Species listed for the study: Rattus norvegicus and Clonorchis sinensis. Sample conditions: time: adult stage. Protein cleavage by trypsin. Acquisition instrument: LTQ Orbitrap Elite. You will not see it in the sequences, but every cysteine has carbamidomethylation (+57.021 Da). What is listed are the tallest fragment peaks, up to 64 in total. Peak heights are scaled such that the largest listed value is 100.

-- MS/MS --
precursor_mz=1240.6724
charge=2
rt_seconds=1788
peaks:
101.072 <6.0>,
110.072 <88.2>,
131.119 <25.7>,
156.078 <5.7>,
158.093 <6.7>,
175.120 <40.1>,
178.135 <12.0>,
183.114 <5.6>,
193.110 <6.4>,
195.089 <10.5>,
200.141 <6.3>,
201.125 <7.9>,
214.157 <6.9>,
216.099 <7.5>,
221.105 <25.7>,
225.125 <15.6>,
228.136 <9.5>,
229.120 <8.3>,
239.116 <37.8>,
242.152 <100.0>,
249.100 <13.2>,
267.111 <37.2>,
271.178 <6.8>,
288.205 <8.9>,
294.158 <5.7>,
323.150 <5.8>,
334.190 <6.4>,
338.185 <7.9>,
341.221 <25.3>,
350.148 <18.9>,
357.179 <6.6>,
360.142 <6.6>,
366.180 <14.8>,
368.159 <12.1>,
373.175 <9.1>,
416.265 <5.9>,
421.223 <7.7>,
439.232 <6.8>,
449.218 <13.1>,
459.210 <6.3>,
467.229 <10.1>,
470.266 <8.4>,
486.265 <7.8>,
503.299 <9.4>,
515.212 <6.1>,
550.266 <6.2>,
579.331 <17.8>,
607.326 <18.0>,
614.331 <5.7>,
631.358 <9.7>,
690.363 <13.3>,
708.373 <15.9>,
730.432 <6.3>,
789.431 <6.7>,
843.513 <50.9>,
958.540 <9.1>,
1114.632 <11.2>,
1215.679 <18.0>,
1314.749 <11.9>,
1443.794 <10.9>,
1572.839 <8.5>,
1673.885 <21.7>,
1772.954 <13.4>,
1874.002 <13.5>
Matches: {"LQVEHTVTEEVTGVDLVQSQIR": "high"}
Mods: none; Elemental formula: C106H178N30O38; Theoretical neutral mass: 2479.2918 Da; Precursor mass error: +15.5 ppm; Intensity explained: 88%; Cleavages seen: 19 of 21; Neutral mass: 2479.330 Da
Annotated peaks:
m/z 175.120: y1+
m/z 288.205: y2+
m/z 416.265: y3+
m/z 503.299: y4+
m/z 631.358: y5+
m/z 730.432: y6+
m/z 843.513: y7+
m/z 958.540: y8+
m/z 1114.632: y10+
m/z 1215.679: y11+
m/z 1314.749: y12+
m/z 1443.794: y13+
m/z 1572.839: y14+
m/z 1673.885: y15+
m/z 1772.954: y16+
m/z 1874.002: y17+
m/z 242.152: b2+
m/z 341.221: b3+
m/z 470.266: b4+
m/z 607.326: b5+
m/z 708.373: b6+
m/z 158.093: y1-NH3+
m/z 271.178: y2-NH3+
m/z 614.331: y5-NH3+
m/z 225.125: b2-NH3+
m/z 690.363: b6-H2O+
m/z 789.431: b7-H2O+
m/z 214.157: a2+
m/z 579.331: a5+
m/z 183.114: int(TV-H2O)
m/z 200.141: int(QV-CO)
m/z 201.125: int(TV)
m/z 216.099: int(QS)
m/z 221.105: int(HT-H2O)
m/z 228.136: int(QV)
m/z 229.120: int(VE)
m/z 239.116: int(HT)
m/z 249.100: int(EH-H2O)
m/z 267.111: int(EH)
m/z 338.185: int(HTV)
m/z 350.148: int(EHT-H2O)
m/z 357.179: int(QVE)
m/z 360.142: int(TEE)
m/z 366.180: int(VEH)
m/z 368.159: int(EHT)
m/z 373.175: int(TGVD)
m/z 439.232: int(HTVT)
m/z 459.210: int(VTEE)
m/z 467.229: int(VEHT)
m/z 101.072: imm(Q)
m/z 110.072: imm(H)